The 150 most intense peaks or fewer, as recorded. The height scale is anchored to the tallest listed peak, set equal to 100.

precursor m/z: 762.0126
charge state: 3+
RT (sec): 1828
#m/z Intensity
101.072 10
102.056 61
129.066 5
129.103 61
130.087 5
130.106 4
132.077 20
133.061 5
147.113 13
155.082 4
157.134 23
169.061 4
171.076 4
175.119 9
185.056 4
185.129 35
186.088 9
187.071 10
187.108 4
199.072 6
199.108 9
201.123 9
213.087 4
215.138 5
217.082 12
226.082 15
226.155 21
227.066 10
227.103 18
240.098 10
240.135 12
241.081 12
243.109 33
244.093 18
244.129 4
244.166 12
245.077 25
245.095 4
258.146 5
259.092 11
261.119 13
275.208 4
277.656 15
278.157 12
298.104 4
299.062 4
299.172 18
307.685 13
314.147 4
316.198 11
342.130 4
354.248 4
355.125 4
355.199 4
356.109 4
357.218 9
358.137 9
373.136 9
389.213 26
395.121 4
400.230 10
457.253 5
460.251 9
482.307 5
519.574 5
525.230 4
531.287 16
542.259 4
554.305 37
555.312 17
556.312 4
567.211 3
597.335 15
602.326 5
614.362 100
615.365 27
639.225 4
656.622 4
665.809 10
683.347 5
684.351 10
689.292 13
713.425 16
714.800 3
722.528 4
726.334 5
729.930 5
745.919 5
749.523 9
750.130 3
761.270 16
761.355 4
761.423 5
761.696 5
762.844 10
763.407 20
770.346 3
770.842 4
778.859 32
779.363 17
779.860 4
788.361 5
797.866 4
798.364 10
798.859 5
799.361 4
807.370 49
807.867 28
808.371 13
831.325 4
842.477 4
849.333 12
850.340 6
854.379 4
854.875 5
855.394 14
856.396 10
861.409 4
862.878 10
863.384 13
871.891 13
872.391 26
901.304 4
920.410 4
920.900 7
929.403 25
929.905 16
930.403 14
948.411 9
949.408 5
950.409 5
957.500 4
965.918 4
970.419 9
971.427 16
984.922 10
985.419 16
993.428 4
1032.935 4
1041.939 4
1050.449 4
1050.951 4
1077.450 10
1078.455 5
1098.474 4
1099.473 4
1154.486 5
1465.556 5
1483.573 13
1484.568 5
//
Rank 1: LANQDEGPEDEEDEVPKKQN (prob. 99%)
Modifications: none
Monoisotopic mass: 2283.0139 Da
Mass error: +0.9 ppm
Intensity explained: 50%
Cleavages seen: 14 of 19
Species: Homo sapiens
Explained peaks: y(1) (133.061), y(2) (261.119), y(3) (389.213), y(5) (614.362), y(5) 2+ (307.685), y(6) (713.425), y(6) 2+ (357.218), y(7) (842.477), y(8) (957.500), y(11) 2+ (665.809), y(13) 2+ (778.859), y(14) 2+ (807.370), y(15) 2+ (871.891), y(16) 2+ (929.403), y(17) 2+ (993.428), y(18) 2+ (1050.449), b(2) (185.129), b(3) (299.172), b(5) (542.259), b(17) 2+ (948.411), y(2)-H2O (243.109), y(2)-NH3 (244.093), y(5)-NH3 (597.335), y(13)-NH3 2+ (770.346), y(14)-H2O 2+ (798.364), y(15)-H2O 2+ (862.878), y(15)-NH3 2+ (863.384), y(17)-NH3 2+ (984.922), y(18)-NH3 2+ (1041.939), y(19)-NH3 2+ (1077.450), b(5)-NH3 (525.230), a(2) (157.134), int. ANQ (314.147), int. PED (342.130), int. PKK (354.248), int. QDE-H2O (355.125), int. NQD (358.137), int. QDE (373.136), int. PKKQ (482.307), imm Q (101.072), imm E (102.056), y(5) isotope (615.365), y(13)-NH3 2+ isotope (770.842), y(13) 2+ isotope (779.363), y(13) 2+ 2nd isotope (779.860), y(14)-H2O 2+ isotope (798.859), y(14)-H2O 2+ 2nd isotope (799.361), y(14) 2+ isotope (807.867), y(14) 2+ 2nd isotope (808.371), y(15) 2+ isotope (872.391), y(16) 2+ isotope (929.905), y(16) 2+ 2nd isotope (930.403), y(17)-NH3 2+ isotope (985.419), y(18) 2+ isotope (1050.951)

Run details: Sampled organism(s): Homo sapiens. Experimental condition: material: bladder tissue; method: LC-MS/MS, Q Exactive HF. Method used for fragmentation: HCD.